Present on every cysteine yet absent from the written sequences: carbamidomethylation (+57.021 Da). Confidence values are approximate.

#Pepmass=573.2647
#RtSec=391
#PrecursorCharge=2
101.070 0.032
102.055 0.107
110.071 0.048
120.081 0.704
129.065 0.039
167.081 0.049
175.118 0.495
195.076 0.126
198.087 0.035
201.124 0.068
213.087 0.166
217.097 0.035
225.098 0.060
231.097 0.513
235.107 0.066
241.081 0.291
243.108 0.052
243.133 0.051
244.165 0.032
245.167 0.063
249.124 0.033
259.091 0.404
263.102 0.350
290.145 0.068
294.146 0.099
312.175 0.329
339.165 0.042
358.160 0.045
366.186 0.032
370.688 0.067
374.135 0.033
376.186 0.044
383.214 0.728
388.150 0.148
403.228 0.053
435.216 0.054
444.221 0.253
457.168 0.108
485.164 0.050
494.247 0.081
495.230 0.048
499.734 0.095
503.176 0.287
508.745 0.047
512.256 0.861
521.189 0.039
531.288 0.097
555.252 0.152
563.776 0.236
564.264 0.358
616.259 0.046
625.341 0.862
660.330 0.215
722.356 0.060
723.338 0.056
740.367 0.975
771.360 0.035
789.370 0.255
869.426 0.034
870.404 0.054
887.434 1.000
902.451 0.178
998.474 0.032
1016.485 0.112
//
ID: EEFDLEAHR
Chance of being right: 0.99
Also possible: none close
Modifications: none
Elemental formula: C49H72N14O18
Share of listed intensity explained: 80%
Bonds covered: 8 of 8
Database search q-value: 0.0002
Stretches of unproven order: none
Fragment annotation: 175.118: y1; 312.175: y2; 383.214: y3; 512.256: y4; 625.341: y5; 740.367: y6; 370.688: y6++; 887.434: y7; 444.221: y7++; 1016.485: y8; 508.745: y8++; 259.091: b2; 521.189: b4; 366.186: y3-NH3; 494.247: y4-H2O; 495.230: y4-NH3; 722.356: y6-H2O; 723.338: y6-NH3; 869.426: y7-H2O; 870.404: y7-NH3; 435.216: y7-H2O++; 998.474: y8-H2O; 499.734: y8-H2O++; 241.081: b2-H2O; 388.150: b3-H2O; 503.176: b4-H2O; 616.259: b5-H2O; 102.055: a1; 231.097: a2; 564.264: prec-H2O++; 235.107: int. FD-CO; 243.133: int. LE; 263.102: int. FD; 358.160: int. DLE; 376.186: int. FDL; 110.071: H immonium; 120.081: F immonium
Further peaks fit a co-eluting peptide: QNLEEQLDR, charge 2, m/z 572.78; its peaks: 243.108: b2; 290.145: y2; 403.228: y3; 531.288: y4; 660.330: y5; 789.370: y6; 902.451: y7

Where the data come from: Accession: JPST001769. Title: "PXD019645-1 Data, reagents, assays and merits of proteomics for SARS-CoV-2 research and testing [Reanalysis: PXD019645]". The protease used was trypsin. Tandem mass spectra were obtained on Orbitrap Fusion Lumos.